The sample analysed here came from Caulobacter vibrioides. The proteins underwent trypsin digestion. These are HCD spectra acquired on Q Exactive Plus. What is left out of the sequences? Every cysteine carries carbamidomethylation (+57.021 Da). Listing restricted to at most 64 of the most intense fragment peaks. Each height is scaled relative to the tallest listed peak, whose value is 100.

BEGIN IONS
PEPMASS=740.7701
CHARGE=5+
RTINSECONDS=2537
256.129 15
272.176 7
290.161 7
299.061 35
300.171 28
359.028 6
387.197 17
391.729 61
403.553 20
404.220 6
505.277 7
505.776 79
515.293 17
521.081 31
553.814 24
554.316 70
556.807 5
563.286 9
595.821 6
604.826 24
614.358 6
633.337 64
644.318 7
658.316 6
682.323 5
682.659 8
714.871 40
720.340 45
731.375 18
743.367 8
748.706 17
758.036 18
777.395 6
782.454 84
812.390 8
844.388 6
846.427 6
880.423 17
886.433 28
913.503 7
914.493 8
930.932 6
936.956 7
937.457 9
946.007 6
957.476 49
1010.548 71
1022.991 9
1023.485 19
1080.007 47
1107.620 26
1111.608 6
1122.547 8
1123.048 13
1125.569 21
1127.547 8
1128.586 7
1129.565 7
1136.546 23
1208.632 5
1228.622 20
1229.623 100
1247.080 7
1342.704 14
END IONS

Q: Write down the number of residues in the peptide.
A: It contains 34 residues.

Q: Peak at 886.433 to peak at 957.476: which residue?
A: Taking the difference yields 71.043, in agreement with alanine (A), residue mass 71.037.

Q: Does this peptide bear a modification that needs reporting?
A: No.

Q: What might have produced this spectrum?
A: LWISRDDAPAMTAGHHIGDNIYGPTPMPAVKPDR (confidence 0.99)

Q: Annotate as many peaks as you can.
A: internal GPT = 256.13 | a2 = 272.18 | b2 = 300.17 | y3 = 387.20 | y7 2+ = 391.73 | y11 3+ = 403.55 | y9 2+ = 505.78 | y4 = 515.29 | b10 2+ = 563.29 | y11-H2O 2+ = 595.82 | y11 2+ = 604.83 | y5 = 614.36 | y12 2+ = 633.34 | y31 5+ = 658.32 | b19 3+ = 682.32 | b19 3+ iso1 = 682.66 | y13 2+ = 714.87 | b20 3+ = 720.34 | b14 2+ = 743.37 | b21 3+ = 758.04 | y7 = 782.45 | b22 3+ = 812.39 | b16 2+ = 880.42 | b7 = 886.43 | y8 = 913.50 | b17 2+ = 936.96 | b17 2+ iso1 = 937.46 | b8 = 957.48 | y9 = 1010.55 | b19 2+ = 1022.99 | b19 2+ iso1 = 1023.49 | b20 2+ = 1080.01 | y10 = 1111.61 | b10 = 1125.57 | b21-H2O 2+ = 1127.55 | b21 2+ = 1136.55 | y11 = 1208.63